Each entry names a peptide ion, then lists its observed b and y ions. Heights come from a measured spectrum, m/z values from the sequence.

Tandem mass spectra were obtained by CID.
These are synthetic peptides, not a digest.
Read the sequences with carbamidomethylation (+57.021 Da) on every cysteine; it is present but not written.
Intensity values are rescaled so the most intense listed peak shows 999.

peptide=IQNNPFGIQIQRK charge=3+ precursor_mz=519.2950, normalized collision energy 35
    (147.113 2) y1+
    (152.111 1) y2++
    (216.140 1) y3++
    (242.150 86) b2+
    (272.682 3) y4++
    (303.214 6) y2+
    (336.711 5) y5++
    (356.193 10) b3+
    (393.253 4) y6++
    (421.764 9) y7++
    (431.272 13) y3+
    (470.236 30) b4+
    (495.298 8) y8++
    (543.825 112) y9++
    (544.357 112) y4+
    (567.289 4) b5+
    (600.846 69) y10++
    (657.867 999) y11++
    (672.415 11) y5+
    (705.386 12) b12++
    (714.357 50) b6+
    (771.378 3) b7+
    (785.499 1) y6+
    (842.521 3) y7+
    (884.462 2) b8+
    (989.589 1) y8+
    (1012.521 1) b9+
    (1086.642 1) y9+
    (1125.605 1) b10+

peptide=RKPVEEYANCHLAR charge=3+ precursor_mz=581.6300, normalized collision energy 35
    (175.119 164) y1+
    (180.124 11) y3++
    (241.166 80) b4++
    (246.156 279) y2+
    (248.653 114) y4++
    (285.203 76) b2+
    (305.687 26) b5++
    (328.668 233) y5++
    (359.240 401) y3+
    (370.208 134) b6++
    (382.256 61) b3+
    (385.690 259) y6++
    (421.208 294) y7++
    (451.740 189) b7++
    (481.325 329) b4+
    (487.259 272) b8++
    (496.299 669) y4+
    (502.740 547) y8++
    (544.280 261) b9++
    (567.261 223) y9++
    (610.367 296) b5+
    (624.296 157) b10++
    (631.783 75) y10++
    (656.330 629) y5+
    (681.317 86) y11++
    (692.825 442) b11++
    (729.843 254) y12++
    (739.410 550) b6+
    (749.367 524) b12++
    (770.373 999) y6+
    (784.886 539) b13++
    (793.891 135) y13++
    (841.410 613) y7+
    (902.473 187) b7+
    (973.510 169) b8+
    (1004.473 177) y8+
    (1087.553 81) b9+
    (1133.516 41) y9+
    (1247.584 16) b10+
    (1262.558 14) y10+
    (1361.627 2) y11+
    (1384.643 3) b11+
    (1458.679 4) y12+

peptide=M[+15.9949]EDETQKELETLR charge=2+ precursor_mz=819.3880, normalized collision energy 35
    (277.085 66) b2+
    (288.203 75) y2+
    (380.714 6) y6++
    (389.251 403) y3+
    (392.112 143) b3+
    (439.682 34) b7++
    (444.761 11) y7++
    (504.203 16) b8++
    (508.790 17) y8++
    (518.293 345) y4+
    (521.155 141) b4+
    (559.314 160) y9++
    (622.202 89) b5+
    (623.836 496) y10++
    (625.266 32) b10++
    (631.377 672) y5+
    (675.790 11) b11++
    (681.349 999) y11++
    (732.332 109) b12++
    (745.870 80) y12++
    (750.261 126) b6+
    (760.420 914) y6+
    (878.356 45) b7+
    (888.515 636) y7+
    (1007.399 178) b8+
    (1016.573 345) y8+
    (1117.621 526) y9+
    (1120.483 115) b9+
    (1246.664 253) y10+
    (1249.525 181) b10+
    (1350.573 32) b11+
    (1361.691 141) y11+
    (1463.657 62) b12+
    (1490.733 18) y12+

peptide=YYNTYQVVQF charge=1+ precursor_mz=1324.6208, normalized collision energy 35
    (393.213 12) y3+
    (441.177 16) b3+
    (492.282 29) y4+
    (542.225 43) b4+
    (620.340 115) y5+
    (705.288 102) b5+
    (783.404 36) y6+
    (833.346 206) b6+
    (884.451 20) y7+
    (932.415 550) b7+
    (998.494 48) y8+
    (1031.483 999) b8+
    (1159.542 771) b9+
    (1161.557 17) y9+

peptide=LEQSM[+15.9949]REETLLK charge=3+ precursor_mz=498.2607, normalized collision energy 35
    (147.113 10) y1+
    (187.144 2) y3++
    (243.134 428) b2+
    (260.197 18) y2+
    (302.189 1) y5++
    (371.193 54) b3+
    (373.281 12) y3+
    (381.184 15) b6++
    (444.761 54) y7++
    (445.705 33) b7++
    (458.225 12) b4+
    (474.329 52) y4+
    (510.227 19) b8++
    (518.279 62) y8++
    (560.751 25) b9++
    (561.795 389) y9++
    (603.371 49) y5+
    (605.260 7) b5+
    (617.293 490) b10++
    (673.835 39) b11++
    (690.345 999) y11++
    (732.414 17) y6+
    (761.361 2) b6+
    (888.515 1) y7+
    (890.404 2) b7+
    (1019.446 1) b8+
    (1120.494 2) b9+
    (1122.582 2) y9+
    (1233.578 7) b10+

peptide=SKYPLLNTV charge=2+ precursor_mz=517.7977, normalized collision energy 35
    (216.134 634) b2+
    (219.134 153) y2+
    (295.171 2) b5++
    (333.177 322) y3+
    (351.713 4) b6++
    (379.198 404) b3+
    (408.734 33) b7++
    (446.261 168) y4+
    (459.258 464) b8++
    (474.282 10) y8++
    (476.250 55) b4+
    (559.345 68) y5+
    (589.334 269) b5+
    (656.398 657) y6+
    (702.419 887) b6+
    (816.461 231) b7+
    (819.461 999) y7+
    (917.509 179) b8+
    (947.556 4) y8+

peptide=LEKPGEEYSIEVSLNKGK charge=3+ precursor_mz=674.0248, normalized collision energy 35
    (204.134 3) y2+
    (223.640 4) y4++
    (243.134 21) b2+
    (263.155 10) b5++
    (280.182 8) y5++
    (327.676 3) b6++
    (332.229 14) y3+
    (371.229 35) b3+
    (373.232 22) y7++
    (392.198 11) b7++
    (437.753 14) y8++
    (446.272 26) y4+
    (473.729 7) b8++
    (494.295 16) y9++
    (517.245 21) b9++
    (525.303 12) b5+
    (537.811 48) y10++
    (559.356 83) y5+
    (573.787 83) b10++
    (619.343 34) y11++
    (638.309 129) b11++
    (646.388 226) y6+
    (654.346 73) b6+
    (687.843 32) b12++
    (731.359 30) b13++
    (745.457 91) y7+
    (748.386 29) y13++
    (776.896 60) y14++
    (783.388 25) b7+
    (787.901 39) b14++
    (825.423 999) y15++
    (844.923 30) b15++
    (874.499 135) y8+
    (889.470 265) y16++
    (908.970 16) b16++
    (937.481 74) b17++
    (946.452 56) b8+
    (987.583 30) y9+
    (1033.484 34) b9+
    (1074.615 16) y10+
    (1146.568 24) b10+
    (1237.679 5) y11+
    (1275.610 24) b11+
    (1366.721 1) y12+
    (1374.679 2) b12+
    (1552.785 1) y14+

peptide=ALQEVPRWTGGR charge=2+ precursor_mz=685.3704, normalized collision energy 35
    (232.140 7) y2+
    (289.162 28) y3+
    (313.187 77) b3+
    (366.699 12) y6++
    (390.210 63) y4+
    (397.730 37) b7++
    (415.225 173) y7++
    (442.230 233) b4+
    (464.759 999) y8++
    (529.281 76) y9++
    (541.293 90) b9++
    (541.298 90) b5+
    (576.289 399) y5+
    (593.310 161) y10++
    (598.315 38) b11++
    (638.351 19) b6+
    (649.852 44) y11++
    (732.390 25) y6+
    (794.452 188) b7+
    (829.443 172) y7+
    (928.511 58) y8+
    (980.531 58) b8+
    (1057.554 35) y9+
    (1081.579 43) b9+
    (1138.600 40) b10+
    (1185.612 6) y10+
    (1195.622 151) b11+

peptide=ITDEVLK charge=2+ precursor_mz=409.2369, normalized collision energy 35
    (147.113 26) y1+
    (215.139 272) b2+
    (260.197 27) y2+
    (330.166 12) b3+
    (359.265 15) y3+
    (459.209 14) b4+
    (488.308 37) y4+
    (558.277 32) b5+
    (603.335 999) y5+
    (671.361 35) b6+
    (704.383 570) y6+

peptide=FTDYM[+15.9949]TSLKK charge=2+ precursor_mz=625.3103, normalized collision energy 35
    (249.123 232) b2+
    (275.208 116) y2+
    (362.207 25) y6++
    (364.150 263) b3+
    (388.292 56) y3+
    (443.739 309) y7++
    (475.324 178) y4+
    (501.252 841) y8++
    (527.214 89) b4+
    (551.776 952) y9++
    (552.258 952) b9++
    (576.372 356) y5+
    (674.249 59) b5+
    (723.407 316) y6+
    (775.297 35) b6+
    (862.329 33) b7+
    (886.470 619) y7+
    (975.413 136) b8+
    (1001.497 999) y8+
    (1102.545 117) y9+
    (1103.508 140) b9+

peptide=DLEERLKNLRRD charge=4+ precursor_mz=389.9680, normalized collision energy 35
    (134.045 1) y1+
    (187.115 1) y4+++
    (225.130 1) y5+++
    (229.118 28) b2+
    (280.169 1) y4++
    (290.146 1) y2+
    (295.499 1) b7+++
    (305.523 1) y7+++
    (322.156 1) b5++
    (333.514 1) b8+++
    (337.191 6) y5++
    (357.556 54) y8+++
    (358.161 54) b3+
    (371.208 35) b9+++
    (378.698 4) b6++
    (400.570 144) y9+++
    (443.585 999) y10+++
    (457.780 7) y7++
    (475.276 4) b11+++
    (481.279 62) y11+++
    (487.203 1) b4+
    (499.767 1) b8++
    (556.309 1) b9++
    (559.331 1) y4+
    (634.359 1) b10++
    (643.305 1) b5+
    (673.374 1) y5+
    (721.415 1) y11++
    (884.484 1) b7+

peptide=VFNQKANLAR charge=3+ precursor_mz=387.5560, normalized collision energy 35
    (175.119 5) y1+
    (180.124 1) y3++
    (237.145 2) y4++
    (246.156 18) y2+
    (247.144 120) b2+
    (272.664 4) y5++
    (309.174 2) b5++
    (336.711 16) y6++
    (344.692 9) b6++
    (359.240 13) y3+
    (361.187 10) b3+
    (400.741 35) y7++
    (457.762 999) y8++
    (458.256 999) b8++
    (473.283 18) y4+
    (489.246 3) b4+
    (531.296 353) y9++
    (544.320 16) y5+
    (617.341 3) b5+
    (672.415 7) y6+
    (688.378 2) b6+
    (800.474 1) y7+
    (802.421 1) b7+
    (914.517 1) y8+
    (915.505 1) b8+

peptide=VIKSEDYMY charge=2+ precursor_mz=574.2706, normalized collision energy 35
    (182.081 244) y1+
    (213.160 124) b2+
    (279.168 11) b5++
    (313.122 165) y2+
    (341.255 30) b3+
    (418.213 17) b7++
    (428.287 13) b4+
    (476.185 53) y3+
    (483.734 215) b8++
    (524.736 8) y8++
    (557.329 95) b5+
    (591.212 29) y4+
    (672.356 92) b6+
    (720.255 4) y5+
    (807.287 115) y6+
    (835.420 324) b7+
    (935.382 533) y7+
    (966.460 999) b8+
    (1048.466 23) y8+